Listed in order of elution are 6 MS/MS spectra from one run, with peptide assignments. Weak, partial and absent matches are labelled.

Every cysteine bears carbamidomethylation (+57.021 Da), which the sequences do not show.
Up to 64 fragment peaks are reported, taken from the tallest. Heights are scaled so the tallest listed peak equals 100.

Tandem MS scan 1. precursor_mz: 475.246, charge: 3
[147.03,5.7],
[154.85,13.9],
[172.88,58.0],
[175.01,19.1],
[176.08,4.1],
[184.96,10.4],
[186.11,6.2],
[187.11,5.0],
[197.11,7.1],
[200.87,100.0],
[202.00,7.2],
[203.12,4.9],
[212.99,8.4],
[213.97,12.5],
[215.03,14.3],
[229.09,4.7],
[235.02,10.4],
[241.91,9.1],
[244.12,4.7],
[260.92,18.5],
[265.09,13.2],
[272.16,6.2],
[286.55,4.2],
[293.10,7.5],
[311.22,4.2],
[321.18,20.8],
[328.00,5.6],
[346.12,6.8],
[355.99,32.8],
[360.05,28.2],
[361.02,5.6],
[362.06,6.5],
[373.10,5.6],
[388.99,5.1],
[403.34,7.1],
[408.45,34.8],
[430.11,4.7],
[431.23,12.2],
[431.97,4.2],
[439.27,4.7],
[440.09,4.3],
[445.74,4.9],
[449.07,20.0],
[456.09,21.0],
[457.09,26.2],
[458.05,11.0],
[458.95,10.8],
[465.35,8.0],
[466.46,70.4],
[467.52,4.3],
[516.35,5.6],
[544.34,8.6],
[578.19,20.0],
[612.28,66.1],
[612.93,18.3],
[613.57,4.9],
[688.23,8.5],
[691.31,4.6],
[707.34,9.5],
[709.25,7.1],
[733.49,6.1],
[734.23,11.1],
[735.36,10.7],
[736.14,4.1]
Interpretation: no peptide assigned

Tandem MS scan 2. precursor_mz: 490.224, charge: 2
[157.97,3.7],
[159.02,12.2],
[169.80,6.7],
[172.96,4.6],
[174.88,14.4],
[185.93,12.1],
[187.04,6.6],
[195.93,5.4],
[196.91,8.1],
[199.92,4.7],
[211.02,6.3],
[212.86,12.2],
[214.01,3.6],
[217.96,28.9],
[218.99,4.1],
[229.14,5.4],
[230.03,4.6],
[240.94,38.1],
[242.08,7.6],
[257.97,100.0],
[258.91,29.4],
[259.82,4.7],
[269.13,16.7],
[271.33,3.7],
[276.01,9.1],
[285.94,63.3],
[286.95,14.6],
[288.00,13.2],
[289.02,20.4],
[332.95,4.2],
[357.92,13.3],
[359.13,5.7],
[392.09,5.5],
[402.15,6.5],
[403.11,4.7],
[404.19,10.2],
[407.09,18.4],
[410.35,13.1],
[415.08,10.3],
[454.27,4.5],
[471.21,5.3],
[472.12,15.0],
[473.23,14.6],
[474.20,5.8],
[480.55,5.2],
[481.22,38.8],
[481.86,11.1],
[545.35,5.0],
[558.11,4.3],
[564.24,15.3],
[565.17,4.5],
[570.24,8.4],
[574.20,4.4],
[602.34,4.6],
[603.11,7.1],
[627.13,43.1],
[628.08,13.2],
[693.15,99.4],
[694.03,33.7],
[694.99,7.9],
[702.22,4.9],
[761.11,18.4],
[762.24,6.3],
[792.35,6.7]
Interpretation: unassigned

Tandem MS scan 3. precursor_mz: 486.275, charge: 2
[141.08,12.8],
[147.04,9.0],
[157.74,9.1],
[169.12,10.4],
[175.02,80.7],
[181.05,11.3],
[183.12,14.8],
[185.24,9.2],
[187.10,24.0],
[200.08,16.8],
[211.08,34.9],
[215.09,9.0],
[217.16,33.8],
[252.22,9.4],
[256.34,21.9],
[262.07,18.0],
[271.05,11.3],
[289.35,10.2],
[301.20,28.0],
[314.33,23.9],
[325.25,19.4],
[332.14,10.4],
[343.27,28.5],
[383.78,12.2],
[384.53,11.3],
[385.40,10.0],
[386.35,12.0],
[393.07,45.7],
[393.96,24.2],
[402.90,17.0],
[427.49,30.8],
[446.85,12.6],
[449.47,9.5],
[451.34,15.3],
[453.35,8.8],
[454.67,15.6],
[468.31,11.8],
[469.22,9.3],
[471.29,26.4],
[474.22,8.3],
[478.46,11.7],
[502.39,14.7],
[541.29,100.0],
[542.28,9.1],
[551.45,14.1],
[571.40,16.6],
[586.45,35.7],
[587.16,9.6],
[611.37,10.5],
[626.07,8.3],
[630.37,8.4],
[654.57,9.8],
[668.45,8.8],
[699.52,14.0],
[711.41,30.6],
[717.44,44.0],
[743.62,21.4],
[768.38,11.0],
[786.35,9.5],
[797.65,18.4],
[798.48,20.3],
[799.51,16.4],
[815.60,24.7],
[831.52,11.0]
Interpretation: none found

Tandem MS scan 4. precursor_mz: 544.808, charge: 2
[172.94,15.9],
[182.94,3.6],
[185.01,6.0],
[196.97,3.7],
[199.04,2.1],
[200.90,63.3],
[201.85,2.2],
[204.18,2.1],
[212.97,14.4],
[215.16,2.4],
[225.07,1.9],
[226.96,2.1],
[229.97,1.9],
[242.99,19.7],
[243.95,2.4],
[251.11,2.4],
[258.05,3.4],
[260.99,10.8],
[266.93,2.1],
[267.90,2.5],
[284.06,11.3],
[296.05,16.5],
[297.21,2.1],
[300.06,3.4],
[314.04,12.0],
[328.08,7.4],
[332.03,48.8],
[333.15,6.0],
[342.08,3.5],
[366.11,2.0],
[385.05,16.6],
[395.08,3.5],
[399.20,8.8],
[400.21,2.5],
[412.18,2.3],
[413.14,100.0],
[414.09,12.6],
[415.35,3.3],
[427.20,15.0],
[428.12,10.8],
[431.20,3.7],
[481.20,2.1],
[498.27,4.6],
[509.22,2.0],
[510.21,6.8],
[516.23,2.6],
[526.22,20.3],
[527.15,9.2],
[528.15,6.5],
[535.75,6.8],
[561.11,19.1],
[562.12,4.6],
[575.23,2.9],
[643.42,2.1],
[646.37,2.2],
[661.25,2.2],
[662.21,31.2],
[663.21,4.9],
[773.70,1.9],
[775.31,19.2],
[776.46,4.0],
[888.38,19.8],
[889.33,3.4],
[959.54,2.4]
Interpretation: VTLLTPGMEK
Chance of being right: 0.65
Assigned peaks:
[172.94,15.9] "a2",
[182.94,3.6] "b2-H2O",
[185.01,6.0] "?",
[196.97,3.7] "?",
[199.04,2.1] "?",
[200.90,63.3] "b2",
[201.85,2.2] "?",
[204.18,2.1] "?",
[212.97,14.4] "?",
[215.16,2.4] "?",
[225.07,1.9] "?",
[226.96,2.1] "?",
[229.97,1.9] "?",
[242.99,19.7] "?",
[243.95,2.4] "?",
[251.11,2.4] "?",
[258.05,3.4] "y2-H2O",
[260.99,10.8] "?",
[266.93,2.1] "?",
[267.90,2.5] "?",
[284.06,11.3] "?",
[296.05,16.5] "b3-H2O",
[297.21,2.1] "?",
[300.06,3.4] "?",
[314.04,12.0] "b3",
[328.08,7.4] "?",
[332.03,48.8] "y6++",
[333.15,6.0] "?",
[342.08,3.5] "?",
[366.11,2.0] "?",
[385.05,16.6] "?",
[395.08,3.5] "?",
[399.20,8.8] "a4",
[400.21,2.5] "?",
[412.18,2.3] "?",
[413.14,100.0] "?",
[414.09,12.6] "?",
[415.35,3.3] "?",
[427.20,15.0] "b4",
[428.12,10.8] "?",
[431.20,3.7] "?",
[481.20,2.1] "?",
[498.27,4.6] "?",
[509.22,2.0] "?",
[510.21,6.8] "b5-H2O",
[516.23,2.6] "?",
[526.22,20.3] "?",
[527.15,9.2] "?",
[528.15,6.5] "?",
[535.75,6.8] "prec-H2O++",
[561.11,19.1] "y5",
[562.12,4.6] "y5 isotope",
[575.23,2.9] "?",
[643.42,2.1] "?",
[646.37,2.2] "?",
[661.25,2.2] "?",
[662.21,31.2] "y6",
[663.21,4.9] "y6 isotope",
[773.70,1.9] "?",
[775.31,19.2] "y7",
[776.46,4.0] "y7 isotope",
[888.38,19.8] "y8",
[889.33,3.4] "y8 isotope",
[959.54,2.4] "?"

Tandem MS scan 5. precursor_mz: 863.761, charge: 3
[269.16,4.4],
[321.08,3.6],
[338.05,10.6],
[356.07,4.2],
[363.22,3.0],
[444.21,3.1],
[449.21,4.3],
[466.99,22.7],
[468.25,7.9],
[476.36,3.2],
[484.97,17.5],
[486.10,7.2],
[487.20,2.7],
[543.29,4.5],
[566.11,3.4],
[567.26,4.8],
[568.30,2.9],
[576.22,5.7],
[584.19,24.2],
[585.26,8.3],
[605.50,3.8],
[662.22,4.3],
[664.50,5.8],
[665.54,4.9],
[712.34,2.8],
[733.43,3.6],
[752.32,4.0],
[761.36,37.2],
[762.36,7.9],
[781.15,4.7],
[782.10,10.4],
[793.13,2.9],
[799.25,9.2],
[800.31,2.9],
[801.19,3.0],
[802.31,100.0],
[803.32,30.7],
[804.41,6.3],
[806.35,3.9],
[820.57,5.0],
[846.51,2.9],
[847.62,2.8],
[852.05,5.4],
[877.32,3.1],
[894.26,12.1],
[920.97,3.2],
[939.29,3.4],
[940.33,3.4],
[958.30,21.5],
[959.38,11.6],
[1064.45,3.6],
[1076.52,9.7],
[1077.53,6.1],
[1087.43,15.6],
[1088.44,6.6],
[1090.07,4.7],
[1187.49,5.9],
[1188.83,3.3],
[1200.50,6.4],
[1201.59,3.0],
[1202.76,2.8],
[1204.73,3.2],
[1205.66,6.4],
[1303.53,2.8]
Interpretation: unknown

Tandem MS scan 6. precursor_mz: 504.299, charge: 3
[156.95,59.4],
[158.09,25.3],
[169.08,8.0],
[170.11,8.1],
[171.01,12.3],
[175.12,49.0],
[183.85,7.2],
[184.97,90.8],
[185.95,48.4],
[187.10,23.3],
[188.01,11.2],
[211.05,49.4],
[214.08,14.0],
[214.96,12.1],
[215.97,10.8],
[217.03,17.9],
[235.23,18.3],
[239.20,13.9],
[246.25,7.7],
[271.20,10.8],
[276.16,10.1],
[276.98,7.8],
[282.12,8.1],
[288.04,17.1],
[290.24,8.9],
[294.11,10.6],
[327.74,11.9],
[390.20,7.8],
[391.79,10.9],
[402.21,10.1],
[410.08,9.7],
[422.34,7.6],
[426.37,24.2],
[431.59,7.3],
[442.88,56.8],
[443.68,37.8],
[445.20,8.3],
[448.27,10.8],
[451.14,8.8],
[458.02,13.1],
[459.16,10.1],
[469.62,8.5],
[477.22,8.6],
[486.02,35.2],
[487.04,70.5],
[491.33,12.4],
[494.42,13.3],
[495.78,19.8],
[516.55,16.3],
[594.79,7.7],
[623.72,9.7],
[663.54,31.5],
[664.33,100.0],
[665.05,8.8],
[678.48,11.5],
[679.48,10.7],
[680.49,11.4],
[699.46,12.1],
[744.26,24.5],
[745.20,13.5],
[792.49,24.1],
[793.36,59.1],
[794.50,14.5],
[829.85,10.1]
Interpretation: none found

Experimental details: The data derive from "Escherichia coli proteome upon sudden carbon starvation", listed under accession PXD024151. Organism(s): Escherichia coli. Experimental condition: material: cells. Protease: trypsin. MS instrument: LTQ Orbitrap Elite | fragmentation: CID. MS2 resolution: low (0.5 m/z tolerance).